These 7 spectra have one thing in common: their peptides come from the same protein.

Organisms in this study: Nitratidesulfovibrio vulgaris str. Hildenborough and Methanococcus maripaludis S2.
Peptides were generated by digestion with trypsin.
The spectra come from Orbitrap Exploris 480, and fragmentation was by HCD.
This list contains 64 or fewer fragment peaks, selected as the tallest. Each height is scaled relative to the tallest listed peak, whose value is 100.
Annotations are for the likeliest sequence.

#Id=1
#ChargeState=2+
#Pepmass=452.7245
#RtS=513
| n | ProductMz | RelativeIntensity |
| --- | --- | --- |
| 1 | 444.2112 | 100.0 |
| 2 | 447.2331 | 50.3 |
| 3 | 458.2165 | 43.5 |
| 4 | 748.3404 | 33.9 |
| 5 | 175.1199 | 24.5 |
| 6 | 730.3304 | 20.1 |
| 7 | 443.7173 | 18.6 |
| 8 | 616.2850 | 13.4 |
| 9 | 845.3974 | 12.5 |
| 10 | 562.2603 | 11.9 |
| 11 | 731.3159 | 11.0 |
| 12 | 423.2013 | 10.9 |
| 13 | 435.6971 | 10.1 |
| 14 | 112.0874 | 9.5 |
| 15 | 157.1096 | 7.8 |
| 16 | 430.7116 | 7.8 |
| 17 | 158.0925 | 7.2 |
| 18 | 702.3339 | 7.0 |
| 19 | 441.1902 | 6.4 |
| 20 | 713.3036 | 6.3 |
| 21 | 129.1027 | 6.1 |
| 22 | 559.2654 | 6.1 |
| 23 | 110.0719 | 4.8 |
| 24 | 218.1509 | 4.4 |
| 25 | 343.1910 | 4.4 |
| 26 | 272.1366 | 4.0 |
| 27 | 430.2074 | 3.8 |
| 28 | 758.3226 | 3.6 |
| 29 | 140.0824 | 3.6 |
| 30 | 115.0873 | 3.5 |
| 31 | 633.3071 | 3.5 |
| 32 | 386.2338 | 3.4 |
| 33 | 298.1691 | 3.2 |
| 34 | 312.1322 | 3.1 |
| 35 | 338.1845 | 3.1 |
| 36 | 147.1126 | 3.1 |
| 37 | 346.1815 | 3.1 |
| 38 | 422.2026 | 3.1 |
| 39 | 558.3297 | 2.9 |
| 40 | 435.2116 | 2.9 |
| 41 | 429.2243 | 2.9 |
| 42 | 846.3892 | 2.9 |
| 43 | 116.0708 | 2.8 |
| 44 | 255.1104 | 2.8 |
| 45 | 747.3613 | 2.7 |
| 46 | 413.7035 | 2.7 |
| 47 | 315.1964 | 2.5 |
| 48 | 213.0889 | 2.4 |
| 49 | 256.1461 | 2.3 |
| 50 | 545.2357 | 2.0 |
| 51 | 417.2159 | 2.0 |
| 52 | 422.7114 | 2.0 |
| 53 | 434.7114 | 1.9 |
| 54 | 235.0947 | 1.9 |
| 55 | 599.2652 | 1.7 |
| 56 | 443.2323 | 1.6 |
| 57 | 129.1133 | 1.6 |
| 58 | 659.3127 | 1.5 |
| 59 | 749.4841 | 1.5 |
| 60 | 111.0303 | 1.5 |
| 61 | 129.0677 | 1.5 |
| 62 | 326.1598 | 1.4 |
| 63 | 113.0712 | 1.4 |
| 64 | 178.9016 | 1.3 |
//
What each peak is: 175.1199 y1 | 346.1815 y3 | 447.2331 y4 | 562.2603 y5 | 748.3404 y6 | 343.1910 b2 | 458.2165 b3 | 559.2654 b4 | 616.2850 b5 | 730.3304 b6 | 157.1096 y1-H2O | 158.0925 y1-NH3 | 272.1366 y2-NH3 | 429.2243 y4-H2O | 430.2074 y4-NH3 | 545.2357 y5-NH3 | 731.3159 y6-NH3 | 326.1598 b2-NH3 | 441.1902 b3-NH3 | 599.2652 b5-NH3 | 713.3036 b6-NH3 | 129.1133 a1 | 315.1964 a2 | 702.3339 a6 | 443.7173 parent-H2O++ | 444.2112 parent-NH3++ | 112.0874 imm. R-NH3
Top candidate: RWDTGNR (confidence 0.99)

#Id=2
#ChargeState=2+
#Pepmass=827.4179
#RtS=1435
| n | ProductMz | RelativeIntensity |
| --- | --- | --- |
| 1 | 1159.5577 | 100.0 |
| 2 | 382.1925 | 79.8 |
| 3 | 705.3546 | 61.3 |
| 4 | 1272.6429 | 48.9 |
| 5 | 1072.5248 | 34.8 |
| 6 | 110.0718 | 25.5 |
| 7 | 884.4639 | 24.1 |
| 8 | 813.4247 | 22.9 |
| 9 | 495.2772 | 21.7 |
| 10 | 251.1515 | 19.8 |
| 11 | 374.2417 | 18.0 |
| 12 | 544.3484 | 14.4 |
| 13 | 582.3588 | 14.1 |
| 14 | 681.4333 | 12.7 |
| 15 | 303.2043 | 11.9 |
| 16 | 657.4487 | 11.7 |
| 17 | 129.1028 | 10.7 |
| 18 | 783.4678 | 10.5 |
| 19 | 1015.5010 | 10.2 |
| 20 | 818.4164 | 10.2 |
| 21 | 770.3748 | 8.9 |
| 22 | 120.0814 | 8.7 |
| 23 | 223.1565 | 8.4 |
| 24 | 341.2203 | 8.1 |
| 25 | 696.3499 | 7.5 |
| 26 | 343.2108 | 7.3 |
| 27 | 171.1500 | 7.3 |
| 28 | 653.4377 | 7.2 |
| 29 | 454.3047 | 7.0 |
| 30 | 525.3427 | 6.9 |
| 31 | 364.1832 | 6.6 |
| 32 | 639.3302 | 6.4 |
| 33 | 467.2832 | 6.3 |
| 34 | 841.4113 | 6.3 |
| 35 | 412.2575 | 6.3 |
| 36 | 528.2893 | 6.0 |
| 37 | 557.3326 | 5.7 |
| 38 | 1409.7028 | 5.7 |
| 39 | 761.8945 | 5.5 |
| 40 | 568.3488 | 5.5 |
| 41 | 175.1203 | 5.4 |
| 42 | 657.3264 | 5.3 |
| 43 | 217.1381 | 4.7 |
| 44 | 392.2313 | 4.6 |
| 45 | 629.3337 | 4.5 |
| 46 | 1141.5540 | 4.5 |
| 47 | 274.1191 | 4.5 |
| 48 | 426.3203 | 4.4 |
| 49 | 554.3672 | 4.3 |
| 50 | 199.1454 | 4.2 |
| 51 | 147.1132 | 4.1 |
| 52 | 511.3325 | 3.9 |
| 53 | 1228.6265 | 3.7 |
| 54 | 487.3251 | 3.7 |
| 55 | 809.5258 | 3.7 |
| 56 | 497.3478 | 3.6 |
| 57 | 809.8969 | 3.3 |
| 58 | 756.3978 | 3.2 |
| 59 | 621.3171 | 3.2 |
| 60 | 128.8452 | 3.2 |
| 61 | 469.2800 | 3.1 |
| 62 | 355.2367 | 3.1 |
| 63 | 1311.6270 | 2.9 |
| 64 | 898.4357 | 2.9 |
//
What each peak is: 175.1203 y1 | 343.2108 y3 | 528.2893 y5 | 756.3978 y7 | 813.4247 y8 | 884.4639 y9 | 1015.5010 y10 | 1072.5248 y11 | 1159.5577 y12 | 1272.6429 y13 | 1409.7028 y14 | 705.3546 y14++ | 761.8945 y15++ | 382.1925 b3 | 495.2772 b4 | 639.3302 b6 | 770.3748 b7 | 841.4113 b8 | 898.4357 b9 | 1311.6270 b13 | 1141.5540 y12-H2O | 696.3499 y14-H2O++ | 364.1832 b3-H2O | 621.3171 b6-H2O | 217.1381 a2 | 467.2832 a4 | 818.4164 parent-H2O++ | 223.1565 internal LH-CO | 251.1515 internal LH | 110.0718 imm. H
Top candidate: MLHLSGMAGVENAPAR (confidence 0.99)

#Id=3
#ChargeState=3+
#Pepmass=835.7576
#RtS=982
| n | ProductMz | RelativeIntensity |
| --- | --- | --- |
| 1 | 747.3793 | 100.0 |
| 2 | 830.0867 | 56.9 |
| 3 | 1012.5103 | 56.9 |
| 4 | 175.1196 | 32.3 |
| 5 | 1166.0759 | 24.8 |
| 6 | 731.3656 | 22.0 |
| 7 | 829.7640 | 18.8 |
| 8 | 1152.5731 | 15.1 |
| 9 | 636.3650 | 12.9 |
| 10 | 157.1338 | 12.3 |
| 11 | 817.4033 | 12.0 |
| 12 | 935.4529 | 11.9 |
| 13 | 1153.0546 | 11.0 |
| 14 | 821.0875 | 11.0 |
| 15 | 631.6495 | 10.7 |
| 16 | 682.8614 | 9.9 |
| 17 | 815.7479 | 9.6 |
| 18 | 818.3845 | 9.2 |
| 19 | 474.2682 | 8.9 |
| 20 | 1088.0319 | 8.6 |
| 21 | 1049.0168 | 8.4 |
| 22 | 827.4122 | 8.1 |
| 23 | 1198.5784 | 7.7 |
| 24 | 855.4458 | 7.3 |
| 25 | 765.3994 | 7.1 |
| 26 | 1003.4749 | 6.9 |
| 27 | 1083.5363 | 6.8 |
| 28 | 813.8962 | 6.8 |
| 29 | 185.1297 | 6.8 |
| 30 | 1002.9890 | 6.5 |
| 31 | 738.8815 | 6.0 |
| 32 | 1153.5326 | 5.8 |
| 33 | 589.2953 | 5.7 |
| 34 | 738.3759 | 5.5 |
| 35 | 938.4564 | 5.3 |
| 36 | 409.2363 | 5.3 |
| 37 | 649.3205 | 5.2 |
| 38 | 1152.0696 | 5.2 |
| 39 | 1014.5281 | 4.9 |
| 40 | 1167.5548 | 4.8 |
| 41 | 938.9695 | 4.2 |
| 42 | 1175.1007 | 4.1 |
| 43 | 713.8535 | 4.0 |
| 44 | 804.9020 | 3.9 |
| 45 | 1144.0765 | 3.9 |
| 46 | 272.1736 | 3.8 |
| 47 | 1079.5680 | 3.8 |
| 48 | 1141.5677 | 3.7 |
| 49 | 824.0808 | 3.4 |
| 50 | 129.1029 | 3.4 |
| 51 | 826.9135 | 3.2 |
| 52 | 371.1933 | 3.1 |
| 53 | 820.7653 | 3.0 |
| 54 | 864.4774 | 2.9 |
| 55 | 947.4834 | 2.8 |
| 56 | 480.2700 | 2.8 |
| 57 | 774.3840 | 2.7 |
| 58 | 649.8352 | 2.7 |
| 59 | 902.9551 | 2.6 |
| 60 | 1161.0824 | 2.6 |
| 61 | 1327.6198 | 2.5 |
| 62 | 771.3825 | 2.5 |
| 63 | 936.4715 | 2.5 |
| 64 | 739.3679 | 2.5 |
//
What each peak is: 175.1196 y1 | 409.2363 y3 | 480.2700 y4 | 636.3650 y6 | 765.3994 y7 | 864.4774 y8 | 1079.5680 y10 | 682.8614 y12++ | 747.3793 y13++ | 804.9020 y14++ | 731.3656 y20+++ | 1161.0824 y21++ | 774.3840 y21+++ | 185.1297 b2 | 371.1933 b4 | 1012.5103 b10 | 1141.5677 b11 | 649.3205 b12++ | 713.8535 b13++ | 935.4529 b17++ | 1049.0168 b20++ | 1166.0759 b22++ | 474.2682 y9-H2O++ | 738.3759 y13-H2O++ | 738.8815 y13-NH3++ | 902.9551 y16-NH3++ | 938.4564 y17-NH3++ | 1002.9890 y18-NH3++ | 1088.0319 y20-NH3++ | 1152.0696 y21-H2O++ | 1152.5731 y21-NH3++ | 157.1338 a2 | 829.7640 parent-H2O+++ | 830.0867 parent-NH3+++
Top candidate: AIEGLEAGRDERENTVEGVAPHR (confidence 0.99)

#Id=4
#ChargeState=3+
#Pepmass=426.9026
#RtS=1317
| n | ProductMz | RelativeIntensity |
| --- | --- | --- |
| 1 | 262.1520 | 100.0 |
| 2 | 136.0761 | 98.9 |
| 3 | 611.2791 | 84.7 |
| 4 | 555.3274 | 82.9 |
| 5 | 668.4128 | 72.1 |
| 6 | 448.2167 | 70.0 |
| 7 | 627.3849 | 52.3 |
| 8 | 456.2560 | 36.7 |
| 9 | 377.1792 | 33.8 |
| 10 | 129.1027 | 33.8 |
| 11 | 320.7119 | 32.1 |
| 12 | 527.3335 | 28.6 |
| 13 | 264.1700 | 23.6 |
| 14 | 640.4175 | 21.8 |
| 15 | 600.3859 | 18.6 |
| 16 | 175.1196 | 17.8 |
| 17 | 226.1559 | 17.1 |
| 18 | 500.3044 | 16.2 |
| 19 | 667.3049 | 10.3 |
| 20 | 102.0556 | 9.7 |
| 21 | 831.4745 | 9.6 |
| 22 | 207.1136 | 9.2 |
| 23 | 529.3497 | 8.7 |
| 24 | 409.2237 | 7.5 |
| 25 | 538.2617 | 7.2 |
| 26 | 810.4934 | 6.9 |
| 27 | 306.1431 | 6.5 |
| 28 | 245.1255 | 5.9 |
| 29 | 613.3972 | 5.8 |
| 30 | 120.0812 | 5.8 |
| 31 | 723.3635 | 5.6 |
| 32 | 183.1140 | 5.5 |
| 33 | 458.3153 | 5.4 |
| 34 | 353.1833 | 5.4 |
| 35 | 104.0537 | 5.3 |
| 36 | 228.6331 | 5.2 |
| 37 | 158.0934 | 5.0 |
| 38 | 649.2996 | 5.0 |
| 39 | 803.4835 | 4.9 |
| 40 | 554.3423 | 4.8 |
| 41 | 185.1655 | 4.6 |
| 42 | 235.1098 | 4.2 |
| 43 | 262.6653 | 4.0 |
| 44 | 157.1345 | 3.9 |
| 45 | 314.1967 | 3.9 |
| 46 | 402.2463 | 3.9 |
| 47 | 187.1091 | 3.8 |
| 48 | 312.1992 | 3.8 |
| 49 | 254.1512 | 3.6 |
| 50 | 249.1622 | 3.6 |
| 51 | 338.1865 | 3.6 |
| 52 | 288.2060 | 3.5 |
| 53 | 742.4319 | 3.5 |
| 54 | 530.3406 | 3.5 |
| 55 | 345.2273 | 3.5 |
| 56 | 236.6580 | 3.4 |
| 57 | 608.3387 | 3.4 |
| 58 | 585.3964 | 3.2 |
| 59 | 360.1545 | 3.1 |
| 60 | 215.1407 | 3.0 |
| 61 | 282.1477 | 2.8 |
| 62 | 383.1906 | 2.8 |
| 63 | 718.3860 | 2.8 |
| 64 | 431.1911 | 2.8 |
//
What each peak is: 175.1196 y1 | 262.1520 y2 | 377.1792 y3 | 448.2167 y4 | 611.2791 y5 | 306.1431 y5++ | 456.2560 b4 | 228.6331 b4++ | 555.3274 b5 | 668.4128 b6 | 831.4745 b7 | 158.0934 y1-NH3 | 245.1255 y2-NH3 | 360.1545 y3-NH3 | 431.1911 y4-NH3 | 157.1345 a2 | 527.3335 a5 | 640.4175 a6 | 803.4835 a7 | 207.1136 internal YA-CO | 235.1098 internal YA | 136.0761 imm. Y
Top candidate: ALRDVLYADSR (confidence 0.99)

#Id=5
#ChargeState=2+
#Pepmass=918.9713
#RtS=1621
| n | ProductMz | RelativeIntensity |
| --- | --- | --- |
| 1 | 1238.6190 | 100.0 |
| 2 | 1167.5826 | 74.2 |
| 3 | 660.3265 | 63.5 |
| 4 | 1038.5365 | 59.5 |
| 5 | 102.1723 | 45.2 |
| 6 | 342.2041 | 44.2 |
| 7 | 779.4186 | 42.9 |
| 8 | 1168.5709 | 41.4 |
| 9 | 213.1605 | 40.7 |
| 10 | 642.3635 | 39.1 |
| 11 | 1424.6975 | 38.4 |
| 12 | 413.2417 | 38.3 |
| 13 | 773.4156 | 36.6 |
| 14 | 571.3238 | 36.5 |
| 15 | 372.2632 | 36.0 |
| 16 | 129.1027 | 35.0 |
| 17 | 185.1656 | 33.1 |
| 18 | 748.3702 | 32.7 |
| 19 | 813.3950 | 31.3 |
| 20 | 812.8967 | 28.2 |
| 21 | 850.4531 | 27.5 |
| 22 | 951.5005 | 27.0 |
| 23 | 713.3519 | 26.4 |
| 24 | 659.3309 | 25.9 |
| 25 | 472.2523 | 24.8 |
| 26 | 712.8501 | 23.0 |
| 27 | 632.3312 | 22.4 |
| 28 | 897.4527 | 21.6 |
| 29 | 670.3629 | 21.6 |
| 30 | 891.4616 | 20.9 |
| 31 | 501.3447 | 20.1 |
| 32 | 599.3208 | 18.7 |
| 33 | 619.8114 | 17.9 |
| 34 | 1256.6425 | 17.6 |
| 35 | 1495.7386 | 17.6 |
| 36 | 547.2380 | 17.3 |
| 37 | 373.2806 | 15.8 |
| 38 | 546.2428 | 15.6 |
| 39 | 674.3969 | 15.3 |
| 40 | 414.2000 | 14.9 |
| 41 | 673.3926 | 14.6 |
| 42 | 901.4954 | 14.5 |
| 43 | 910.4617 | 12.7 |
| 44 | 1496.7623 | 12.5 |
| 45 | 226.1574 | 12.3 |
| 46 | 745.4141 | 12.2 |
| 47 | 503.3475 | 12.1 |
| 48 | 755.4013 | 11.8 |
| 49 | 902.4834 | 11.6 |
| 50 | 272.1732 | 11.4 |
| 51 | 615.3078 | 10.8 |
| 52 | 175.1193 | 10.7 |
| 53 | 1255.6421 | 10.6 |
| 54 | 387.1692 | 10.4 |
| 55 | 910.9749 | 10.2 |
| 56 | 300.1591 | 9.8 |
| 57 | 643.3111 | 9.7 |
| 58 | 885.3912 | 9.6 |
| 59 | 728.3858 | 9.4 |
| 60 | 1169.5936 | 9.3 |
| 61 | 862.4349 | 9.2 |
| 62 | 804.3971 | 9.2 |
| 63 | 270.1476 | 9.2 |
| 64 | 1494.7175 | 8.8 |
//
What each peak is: 175.1193 y1 | 272.1732 y2 | 472.2523 y4 | 571.3238 y5 | 642.3635 y6 | 779.4186 y7 | 850.4531 y8 | 951.5005 y9 | 1038.5365 y10 | 1167.5826 y11 | 1238.6190 y12 | 619.8114 y12++ | 1424.6975 y13 | 712.8501 y13++ | 1495.7386 y14 | 748.3702 y14++ | 812.8967 y15++ | 862.4349 y16++ | 213.1605 b2 | 342.2041 b3 | 413.2417 b4 | 599.3208 b5 | 670.3629 b6 | 1494.7175 b14 | 185.1656 a2 | 910.4617 parent-NH3++ | 300.1591 internal VEA | 387.1692 internal EAW | 713.3519 y13++ isotope | 813.3950 y15++ isotope
Top candidate: LVEAWAESTAHAVEAPR (confidence 0.99)

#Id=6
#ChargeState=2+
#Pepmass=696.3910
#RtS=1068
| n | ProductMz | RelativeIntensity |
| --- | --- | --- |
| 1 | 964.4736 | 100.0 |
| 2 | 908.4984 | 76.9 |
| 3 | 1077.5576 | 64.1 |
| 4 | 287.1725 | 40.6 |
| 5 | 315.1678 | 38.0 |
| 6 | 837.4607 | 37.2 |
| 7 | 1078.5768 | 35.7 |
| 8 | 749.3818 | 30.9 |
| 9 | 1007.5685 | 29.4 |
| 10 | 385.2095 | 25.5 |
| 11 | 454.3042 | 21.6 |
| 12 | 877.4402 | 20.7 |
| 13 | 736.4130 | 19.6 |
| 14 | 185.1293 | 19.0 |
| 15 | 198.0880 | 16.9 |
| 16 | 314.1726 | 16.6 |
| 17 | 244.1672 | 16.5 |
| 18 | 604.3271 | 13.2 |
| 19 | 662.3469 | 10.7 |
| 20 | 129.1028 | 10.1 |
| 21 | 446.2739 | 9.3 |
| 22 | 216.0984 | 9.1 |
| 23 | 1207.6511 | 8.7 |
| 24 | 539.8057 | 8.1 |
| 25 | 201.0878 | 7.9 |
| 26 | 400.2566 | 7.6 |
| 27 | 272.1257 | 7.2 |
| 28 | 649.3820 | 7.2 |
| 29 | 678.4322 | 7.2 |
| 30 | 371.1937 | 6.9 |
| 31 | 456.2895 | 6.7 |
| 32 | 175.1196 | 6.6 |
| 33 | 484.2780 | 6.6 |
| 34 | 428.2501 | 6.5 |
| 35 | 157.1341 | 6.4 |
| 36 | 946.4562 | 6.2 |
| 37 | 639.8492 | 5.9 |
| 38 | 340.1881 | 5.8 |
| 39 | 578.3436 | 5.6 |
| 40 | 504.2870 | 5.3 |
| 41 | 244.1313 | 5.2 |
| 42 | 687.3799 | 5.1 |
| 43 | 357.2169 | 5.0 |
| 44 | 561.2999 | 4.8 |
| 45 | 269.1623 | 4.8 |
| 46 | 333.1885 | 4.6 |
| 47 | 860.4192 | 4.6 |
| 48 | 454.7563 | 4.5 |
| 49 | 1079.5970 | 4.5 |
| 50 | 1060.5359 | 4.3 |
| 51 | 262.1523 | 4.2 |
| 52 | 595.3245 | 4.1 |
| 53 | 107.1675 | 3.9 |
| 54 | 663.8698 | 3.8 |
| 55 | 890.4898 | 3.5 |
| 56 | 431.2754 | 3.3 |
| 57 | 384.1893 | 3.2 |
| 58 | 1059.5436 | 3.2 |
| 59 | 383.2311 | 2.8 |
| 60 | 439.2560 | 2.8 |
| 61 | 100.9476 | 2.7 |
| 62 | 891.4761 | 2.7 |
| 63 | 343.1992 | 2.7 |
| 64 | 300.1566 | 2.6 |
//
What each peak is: 175.1196 y1 | 431.2754 y3 | 578.3436 y4 | 649.3820 y5 | 736.4130 y6 | 837.4607 y7 | 908.4984 y8 | 454.7563 y8++ | 1007.5685 y9 | 504.2870 y9++ | 539.8057 y10++ | 1207.6511 y11 | 604.3271 y11++ | 639.8492 y12++ | 185.1293 b2 | 314.1726 b3 | 385.2095 b4 | 484.2780 b5 | 890.4898 y8-H2O | 891.4761 y8-NH3 | 595.3245 y11-H2O++ | 157.1341 a2 | 357.2169 a4 | 687.3799 parent-H2O++ | 272.1257 internal AEA | 300.1566 internal EAV | 343.1992 internal AVAT | 371.1937 internal AEAV
Top candidate: LAEAVATSAFQKR (confidence 0.99)
Probable co-eluting peptide: ASGVISQSTDLASR/2 at m/z 696.36, with 216.0984 b3 | 262.1523 y2 | 315.1678 b4 | 333.1885 y3 | 428.2501 b5 | 446.2739 y4 | 561.2999 y5 | 662.3469 y6 | 749.3818 y7 | 877.4402 y8 | 946.4562 b10 | 964.4736 y9 | 1077.5576 y10

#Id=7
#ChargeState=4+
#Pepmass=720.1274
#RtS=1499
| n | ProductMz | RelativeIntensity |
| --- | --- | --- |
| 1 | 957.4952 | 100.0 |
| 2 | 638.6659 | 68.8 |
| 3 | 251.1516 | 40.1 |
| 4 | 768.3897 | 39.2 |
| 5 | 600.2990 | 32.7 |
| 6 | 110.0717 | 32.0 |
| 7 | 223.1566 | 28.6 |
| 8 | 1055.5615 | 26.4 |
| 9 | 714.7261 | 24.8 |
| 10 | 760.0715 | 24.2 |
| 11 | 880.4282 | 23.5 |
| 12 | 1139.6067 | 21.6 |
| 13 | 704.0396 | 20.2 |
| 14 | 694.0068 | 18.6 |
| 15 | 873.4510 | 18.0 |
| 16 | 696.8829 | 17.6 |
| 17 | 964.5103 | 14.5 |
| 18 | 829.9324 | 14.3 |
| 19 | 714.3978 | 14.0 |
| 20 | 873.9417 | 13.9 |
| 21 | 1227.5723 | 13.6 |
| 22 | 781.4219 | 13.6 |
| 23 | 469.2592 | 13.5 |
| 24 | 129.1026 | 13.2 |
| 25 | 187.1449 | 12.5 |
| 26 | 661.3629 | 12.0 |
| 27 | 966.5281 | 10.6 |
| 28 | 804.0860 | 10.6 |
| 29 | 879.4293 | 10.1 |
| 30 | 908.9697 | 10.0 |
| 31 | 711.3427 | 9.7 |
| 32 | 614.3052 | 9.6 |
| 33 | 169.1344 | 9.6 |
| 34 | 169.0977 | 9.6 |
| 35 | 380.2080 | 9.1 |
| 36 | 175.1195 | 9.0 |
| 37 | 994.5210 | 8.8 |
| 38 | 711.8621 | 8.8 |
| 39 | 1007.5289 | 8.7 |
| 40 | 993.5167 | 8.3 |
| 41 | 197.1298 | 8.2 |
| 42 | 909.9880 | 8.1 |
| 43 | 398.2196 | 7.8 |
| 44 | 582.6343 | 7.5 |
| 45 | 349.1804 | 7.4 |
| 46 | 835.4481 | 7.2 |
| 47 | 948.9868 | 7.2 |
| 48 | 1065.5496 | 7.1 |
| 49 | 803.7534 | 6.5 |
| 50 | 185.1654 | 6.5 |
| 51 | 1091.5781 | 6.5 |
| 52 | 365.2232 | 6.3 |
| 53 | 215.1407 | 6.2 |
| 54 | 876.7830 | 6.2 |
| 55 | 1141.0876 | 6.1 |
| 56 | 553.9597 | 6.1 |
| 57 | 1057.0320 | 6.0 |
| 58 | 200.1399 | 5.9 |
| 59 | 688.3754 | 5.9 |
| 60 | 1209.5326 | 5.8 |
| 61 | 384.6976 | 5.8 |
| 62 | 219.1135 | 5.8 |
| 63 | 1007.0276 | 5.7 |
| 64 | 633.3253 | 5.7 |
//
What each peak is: 175.1195 y1 | 661.3629 y12++ | 696.8829 y13++ | 829.9324 y15++ | 873.4510 y16++ | 582.6343 y16+++ | 908.9697 y17++ | 957.4952 y18++ | 638.6659 y18+++ | 1007.0276 y19++ | 1055.5615 y20++ | 704.0396 y20+++ | 1139.6067 y22++ | 760.0715 y22+++ | 803.7534 y23+++ | 251.1516 b2 | 398.2196 b3 | 469.2592 b4 | 600.2990 b5 | 349.1804 b6++ | 768.3897 b7 | 384.6976 b7++ | 964.5103 b9 | 688.3754 y13-NH3++ | 948.9868 y18-NH3++ | 380.2080 b3-H2O | 223.1566 a2 | 169.0977 internal PA | 169.1344 internal PV-CO | 197.1298 internal PV | 219.1135 internal FA | 365.2232 internal PAPV | 110.0717 imm. H | 804.0860 y23+++ isotope | 1007.5289 y19++ isotope
Top candidate: HLFAMPAPVPASHEAPHEAIRFPAGAR (confidence 0.99)

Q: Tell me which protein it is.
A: Peptidase, M16 family, putative (DVU_2379, Q729H2, Nitratidesulfovibrio vulgaris).

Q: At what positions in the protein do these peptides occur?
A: ALRDVLYADSR (220-230), LAEAVATSAFQKR (343-355), RWDTGNR (488-494), MLHLSGMAGVENAPAR (495-510), LVEAWAESTAHAVEAPR (511-527), AIEGLEAGRDERENTVEGVAPHR (679-701), HLFAMPAPVPASHEAPHEAIRFPAGAR (761-787).

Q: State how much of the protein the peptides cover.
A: Coverage 11% (114/1005 residues).